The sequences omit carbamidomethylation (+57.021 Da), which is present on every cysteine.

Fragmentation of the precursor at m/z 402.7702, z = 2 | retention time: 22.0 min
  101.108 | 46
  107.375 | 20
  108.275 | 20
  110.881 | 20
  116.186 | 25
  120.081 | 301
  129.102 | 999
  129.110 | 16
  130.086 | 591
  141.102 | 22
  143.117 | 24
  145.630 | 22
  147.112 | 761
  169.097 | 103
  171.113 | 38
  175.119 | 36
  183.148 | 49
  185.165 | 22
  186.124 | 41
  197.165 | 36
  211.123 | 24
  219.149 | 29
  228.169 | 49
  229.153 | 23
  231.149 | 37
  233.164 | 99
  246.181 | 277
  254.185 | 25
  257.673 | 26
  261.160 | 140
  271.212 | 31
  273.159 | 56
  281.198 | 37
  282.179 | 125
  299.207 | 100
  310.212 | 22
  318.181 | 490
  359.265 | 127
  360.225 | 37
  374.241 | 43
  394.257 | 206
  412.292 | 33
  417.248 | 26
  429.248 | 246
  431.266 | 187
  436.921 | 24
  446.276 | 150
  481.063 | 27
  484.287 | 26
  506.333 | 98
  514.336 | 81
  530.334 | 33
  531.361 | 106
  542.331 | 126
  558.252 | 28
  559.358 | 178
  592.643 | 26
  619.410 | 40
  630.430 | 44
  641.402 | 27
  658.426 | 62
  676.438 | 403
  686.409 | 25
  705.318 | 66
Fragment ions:
* 101.108 = a1
* 120.081 = imm F
* 129.102 = y1-H2O
* 130.086 = y1-NH3
* 143.117 = internal GI-CO
* 147.112 = y1
* 169.097 = b2-NH3
* 171.113 = internal GI
* 186.124 = b2
* 228.169 = y2-H2O
* 229.153 = y2-NH3
* 233.164 = internal IF-CO
* 246.181 = y2
* 261.160 = internal IF
* 271.212 = a3
* 281.198 = b3-H2O
* 282.179 = b3-NH3
* 299.207 = b3
* 310.212 = y5 2+
* 318.181 = internal GIF
* 359.265 = y3
* 360.225 = internal FIV
* 374.241 = internal IFI
* 394.257 = prec-NH3 2+
* 429.248 = b4-NH3
* 431.266 = internal GIFI
* 446.276 = b4
* 506.333 = y4
* 531.361 = a5
* 542.331 = b5-NH3
* 559.358 = b5
* 630.430 = a6
* 641.402 = b6-NH3
* 658.426 = b6
* 676.438 = y6
Peptide: KGIFIVK (confidence 99%)
Modified residues: none
Calculated mass: 803.5269 Da
Intensity explained: 87%
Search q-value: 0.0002
Order not fixed by the main ion series: none

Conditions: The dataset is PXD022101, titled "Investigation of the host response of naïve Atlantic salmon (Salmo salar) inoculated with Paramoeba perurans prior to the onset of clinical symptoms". Species: Salmo salar. The sample: material: blood serum. The digestion used trypsin. Instrument = Q Exactive; fragmentation = HCD.